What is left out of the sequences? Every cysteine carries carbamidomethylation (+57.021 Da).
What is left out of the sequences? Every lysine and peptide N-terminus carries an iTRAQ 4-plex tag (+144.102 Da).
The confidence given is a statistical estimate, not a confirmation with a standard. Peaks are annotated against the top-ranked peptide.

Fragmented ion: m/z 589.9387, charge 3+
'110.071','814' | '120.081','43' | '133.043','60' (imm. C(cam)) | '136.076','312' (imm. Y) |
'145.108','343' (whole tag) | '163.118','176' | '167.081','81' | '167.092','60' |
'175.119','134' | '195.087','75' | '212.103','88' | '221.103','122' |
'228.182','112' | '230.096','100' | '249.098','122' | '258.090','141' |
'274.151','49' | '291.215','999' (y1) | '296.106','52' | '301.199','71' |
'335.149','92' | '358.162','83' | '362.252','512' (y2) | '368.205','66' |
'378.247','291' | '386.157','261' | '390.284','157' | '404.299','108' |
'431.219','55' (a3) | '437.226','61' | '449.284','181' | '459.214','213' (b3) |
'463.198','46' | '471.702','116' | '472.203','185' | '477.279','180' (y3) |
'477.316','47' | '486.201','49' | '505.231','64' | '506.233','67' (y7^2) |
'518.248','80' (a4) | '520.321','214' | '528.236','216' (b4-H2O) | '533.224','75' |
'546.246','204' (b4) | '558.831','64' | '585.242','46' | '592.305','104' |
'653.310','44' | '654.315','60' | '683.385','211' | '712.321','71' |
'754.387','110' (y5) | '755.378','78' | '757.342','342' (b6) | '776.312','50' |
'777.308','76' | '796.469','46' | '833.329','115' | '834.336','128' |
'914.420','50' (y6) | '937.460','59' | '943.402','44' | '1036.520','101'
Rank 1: GPCSPNPCYNDAK [99%]
Precursor error: -1.0 ppm; Share of listed intensity explained: 40%; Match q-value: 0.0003; From protein: Lactadherin (Mfge8, P21956); Location: 66-78; Organism: Mus musculus; Neutral mass: 1766.794 Da

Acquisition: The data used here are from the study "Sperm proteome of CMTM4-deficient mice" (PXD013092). The sample was taken from Mus musculus. The enzyme used for digestion was trypsin. Tandem mass spectra were obtained on Q Exactive.